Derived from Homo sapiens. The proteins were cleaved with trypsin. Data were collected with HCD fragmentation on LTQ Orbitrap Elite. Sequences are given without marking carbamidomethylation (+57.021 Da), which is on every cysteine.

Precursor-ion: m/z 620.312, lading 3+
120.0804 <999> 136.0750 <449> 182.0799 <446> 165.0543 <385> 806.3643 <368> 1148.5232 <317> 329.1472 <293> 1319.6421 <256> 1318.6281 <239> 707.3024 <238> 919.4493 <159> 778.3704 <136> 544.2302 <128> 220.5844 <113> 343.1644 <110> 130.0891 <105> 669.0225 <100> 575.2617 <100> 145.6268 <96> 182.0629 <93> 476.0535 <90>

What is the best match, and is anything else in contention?
EREEYVLNDIGVIFY - 99%

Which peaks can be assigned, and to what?
120.08 is immonium F | 136.08 is immonium Y | 182.08 is y_1 | 329.15 is y_2 | 544.23 is b_4 | 707.30 is b_5 | 778.37 is a_6 | 806.36 is b_6 | 919.45 is b_7 | 1148.52 is b_9 | 1318.63 is b_11 | 1319.64 is b_11+i

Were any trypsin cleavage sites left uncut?
Count: 1. Location: after R2.

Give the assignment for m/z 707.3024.
m/z 707.3024 is due to b_5, that is, the first 5 residues (EREEY), charge 1+.